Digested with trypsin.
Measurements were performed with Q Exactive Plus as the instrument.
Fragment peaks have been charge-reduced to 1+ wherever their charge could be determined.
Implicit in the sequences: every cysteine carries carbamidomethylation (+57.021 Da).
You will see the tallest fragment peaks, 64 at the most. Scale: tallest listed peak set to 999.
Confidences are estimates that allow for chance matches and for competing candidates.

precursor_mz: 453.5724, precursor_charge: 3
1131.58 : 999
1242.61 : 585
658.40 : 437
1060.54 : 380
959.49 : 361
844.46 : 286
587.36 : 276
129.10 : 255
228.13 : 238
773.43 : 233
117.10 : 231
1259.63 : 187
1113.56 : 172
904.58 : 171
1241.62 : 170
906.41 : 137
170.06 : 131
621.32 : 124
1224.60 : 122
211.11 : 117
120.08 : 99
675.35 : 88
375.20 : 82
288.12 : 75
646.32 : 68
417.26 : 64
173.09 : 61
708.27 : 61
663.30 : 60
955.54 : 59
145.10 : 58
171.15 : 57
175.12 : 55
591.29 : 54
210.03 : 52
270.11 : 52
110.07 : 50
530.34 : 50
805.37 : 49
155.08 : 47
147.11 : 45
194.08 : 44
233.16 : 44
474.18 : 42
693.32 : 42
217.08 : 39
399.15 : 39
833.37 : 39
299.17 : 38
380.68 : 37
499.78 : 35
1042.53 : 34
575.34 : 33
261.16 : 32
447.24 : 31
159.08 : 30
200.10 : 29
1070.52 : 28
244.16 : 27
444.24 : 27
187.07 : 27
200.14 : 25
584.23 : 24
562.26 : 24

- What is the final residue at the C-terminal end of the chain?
  Lysine, K.

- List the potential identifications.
  VQATDADAGLNRK
Conf.: almost certain, 99%

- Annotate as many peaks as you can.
  129.10 y(1)-H2O | 145.10 int AT-CO | 147.11 y(1) | 155.08 int AT-H2O | 159.08 int DA-CO | 173.09 int AT | 187.07 int DA | 200.10 int QA | 200.14 a(2) | 211.11 b(2)-NH3 | 217.08 int TD | 228.13 b(2) | 270.11 int ATD-H2O | 288.12 int ATD | 299.17 b(3) | 417.26 y(3) | 530.34 y(4) | 587.36 y(5) | 621.32 y(12)-H2O^2+ | 658.40 y(6) | 773.43 y(7) | 844.46 y(8) | 959.49 y(9) | 1042.53 y(10)-H2O | 1060.54 y(10) | 1113.56 y(11)-H2O | 1131.58 y(11) | 1241.62 y(12)-H2O | 1242.61 y(12)-NH3 | 1259.63 y(12)

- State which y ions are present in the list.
  y1, y3, y4, y5, y6, y7, y8, y9, y10, y11 and y12.

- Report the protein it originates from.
  Protocadherin Fat 1 (FAT1, Q14517), residues 3147 to 3159.

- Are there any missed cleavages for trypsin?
  1: after R12.